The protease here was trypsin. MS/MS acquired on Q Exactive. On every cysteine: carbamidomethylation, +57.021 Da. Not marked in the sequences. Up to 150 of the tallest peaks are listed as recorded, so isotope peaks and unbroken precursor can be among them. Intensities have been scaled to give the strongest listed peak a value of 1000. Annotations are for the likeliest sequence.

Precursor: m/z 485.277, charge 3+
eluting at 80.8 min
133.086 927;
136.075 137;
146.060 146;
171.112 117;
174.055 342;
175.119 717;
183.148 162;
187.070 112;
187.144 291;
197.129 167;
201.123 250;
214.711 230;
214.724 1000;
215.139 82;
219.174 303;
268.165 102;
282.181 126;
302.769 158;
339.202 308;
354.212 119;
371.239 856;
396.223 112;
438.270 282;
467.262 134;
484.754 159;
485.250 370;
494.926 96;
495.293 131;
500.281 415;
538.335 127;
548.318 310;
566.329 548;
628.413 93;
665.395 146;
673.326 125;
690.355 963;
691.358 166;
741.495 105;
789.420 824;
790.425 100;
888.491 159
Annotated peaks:
ion	m/z
y1 +R	175.12
y3 +PV	371.24
y4 +E	500.28
y5 +W[Trp->Kynurenin]	690.36
y6 +V	789.42
y7 +V	888.49
b6	495.29
b7 +A	566.33
b8 +V	665.40
y3-NH3	354.21
y5-NH3	673.33
b7-H2O	548.32
a7	538.34
int AV	171.11
int PV	197.13
int GPL	268.17
int PLA	282.18
int AGPL	339.20
y5 isotope	691.36
y6 isotope	790.43
Top candidate: VGAGPLAVVW[Trp->Kynurenin]EPVR
Certainty: probable, 90%
Next best: none in contention
Chemical formula: C67H108N18O18
Backbone bonds with an ion: 7 of 13
Measured neutral mass: 1452.809 Da
Order taken from the database: V1-L6, P12-V13